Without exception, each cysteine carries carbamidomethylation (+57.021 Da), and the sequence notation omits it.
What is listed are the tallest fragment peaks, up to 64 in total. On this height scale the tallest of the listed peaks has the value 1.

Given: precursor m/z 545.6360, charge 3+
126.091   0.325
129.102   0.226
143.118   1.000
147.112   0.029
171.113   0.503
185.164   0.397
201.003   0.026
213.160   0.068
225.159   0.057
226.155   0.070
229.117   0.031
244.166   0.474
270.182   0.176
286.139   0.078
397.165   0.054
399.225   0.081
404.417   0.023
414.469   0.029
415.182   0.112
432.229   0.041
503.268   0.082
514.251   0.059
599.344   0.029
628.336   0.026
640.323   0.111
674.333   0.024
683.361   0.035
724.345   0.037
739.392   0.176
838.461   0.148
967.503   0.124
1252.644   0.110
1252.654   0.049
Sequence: GIVLDK(ac)EVVHAGMPK
ID confidence: 0.90
Modifications: acetylation on K6 | Explained intensity: 94% | Bond coverage: 11 of 14 | Protein match: Archaeal thermosome (ths5, A0A060HJE7) | Organism: Nitrososphaera viennensis | Neutral mass: 1633.886 Da | Order not shown by the fragments: G1-I2, D5-K6, G12-M13
Interpreted peaks:
* 126.091 = imm K(ac)-17
* 129.102 = y1-18
* 143.118 = a2
* 147.112 = y1
* 171.113 = b2
* 185.164 = int IV-28
* 213.160 = int IV
* 226.155 = y2-18
* 229.117 = int LD
* 244.166 = y2
* 270.182 = b3
* 286.139 = int DK(ac)
* 397.165 = int HAGM
* 399.225 = b7^2
* 415.182 = int DK(ac)E
* 432.229 = y4
* 503.268 = y5
* 514.251 = int DK(ac)EV
* 640.323 = y6
* 683.361 = y12^2
* 739.392 = y7
* 838.461 = y8
* 967.503 = y9
* 1252.644 = y11

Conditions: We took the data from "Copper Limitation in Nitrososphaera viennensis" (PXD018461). The biological material was derived from Nitrososphaera viennensis EN76. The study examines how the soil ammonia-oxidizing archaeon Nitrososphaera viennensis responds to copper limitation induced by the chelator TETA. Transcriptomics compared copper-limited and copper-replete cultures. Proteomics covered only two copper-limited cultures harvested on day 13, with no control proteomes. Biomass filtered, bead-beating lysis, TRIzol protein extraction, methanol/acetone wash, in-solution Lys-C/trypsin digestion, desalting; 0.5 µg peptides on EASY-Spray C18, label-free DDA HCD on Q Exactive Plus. Proteolysis: trypsin. Measured on Q Exactive Plus. Processing: isotope clusters collapsed and converted to charge 1; other peaks left as measured.